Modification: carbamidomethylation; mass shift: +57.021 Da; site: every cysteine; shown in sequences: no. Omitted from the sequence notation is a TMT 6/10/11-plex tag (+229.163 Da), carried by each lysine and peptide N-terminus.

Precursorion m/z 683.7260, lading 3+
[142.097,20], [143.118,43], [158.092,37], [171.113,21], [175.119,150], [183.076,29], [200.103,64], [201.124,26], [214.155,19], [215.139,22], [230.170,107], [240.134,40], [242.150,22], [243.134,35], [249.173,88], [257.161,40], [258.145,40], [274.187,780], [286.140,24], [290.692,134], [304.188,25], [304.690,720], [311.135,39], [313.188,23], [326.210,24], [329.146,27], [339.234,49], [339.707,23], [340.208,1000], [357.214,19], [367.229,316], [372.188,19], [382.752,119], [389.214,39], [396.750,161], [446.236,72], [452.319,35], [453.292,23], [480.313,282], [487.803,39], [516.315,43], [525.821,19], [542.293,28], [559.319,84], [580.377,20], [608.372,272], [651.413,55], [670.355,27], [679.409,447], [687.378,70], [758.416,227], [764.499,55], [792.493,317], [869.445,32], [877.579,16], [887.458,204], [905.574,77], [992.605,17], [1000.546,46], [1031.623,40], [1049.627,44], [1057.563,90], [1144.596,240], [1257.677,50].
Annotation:
- 340.208: b4^2
- 274.187: y2
- 304.690: b3^2
- 679.409: b4
- 792.493: b5
- 367.229: b1
- 480.313: b2
- 608.372: b3
- 1144.596: y11
- 758.416: y7
- 887.458: y8
- 396.750: b5^2
- 175.119: y1
- 230.170: tag ion
- 1057.563: y10
- 559.319: y5
- 905.574: b6
- 446.236: y4
- 687.378: y6
- 200.103: internal QA
- 764.499: a5
- 651.413: a4
- 1257.677: y12
- 339.234: a1
- 1000.546: y9
- 1049.627: b8
- 143.118: internal GI-CO
- 516.315: b8-H2O^2
- 240.134: internal ISG-H2O
- 258.145: internal ISG
- 1031.623: b8-H2O
- 257.161: y2-NH3
- 311.135: internal EAQ-H2O
- 389.214: y3
- 487.803: b7-H2O^2
- 158.092: y1-NH3
- 452.319: a2
- 243.134: internal IE
- 869.445: y8-H2O
- 542.293: y5-NH3
- 329.146: internal EAQ
- 670.355: y6-NH3
- 201.124: internal IS
- 286.140: internal LGD
- 313.188: internal IQA
- 453.292: b6^2
- 215.139: internal IE-CO
- 242.150: internal IQ
- 171.113: internal GI
- 580.377: a3
- 214.155: internal IQ-CO
- 372.188: y3-NH3
- 992.605: b7
- 877.579: a6
Peptide call: HIQALISGIEAQLGDVR
Confidence in the match: very strong, 99%
Precursor error: -1.0 ppm; Cleavages seen: 16 of 16; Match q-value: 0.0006; Specificity: one end was not made by the enzyme

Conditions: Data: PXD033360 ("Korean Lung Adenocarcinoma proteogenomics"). In terms of species, the sample is from Homo sapiens. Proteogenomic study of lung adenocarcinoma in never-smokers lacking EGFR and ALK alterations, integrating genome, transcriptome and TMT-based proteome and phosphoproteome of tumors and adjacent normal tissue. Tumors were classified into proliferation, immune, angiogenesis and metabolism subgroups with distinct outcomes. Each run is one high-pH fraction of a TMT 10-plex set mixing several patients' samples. Sample conditions: material: lung tissue; clinical group: never-smoker lung adenocarcinoma without EGFR or ALK alteration; extract: tryptic peptides, high-pH reversed-phase fraction, global proteome; fraction: 16. Peptides were generated by digestion with trypsin. For these measurements the instrument was Q Exactive and fragmentation was done by HCD.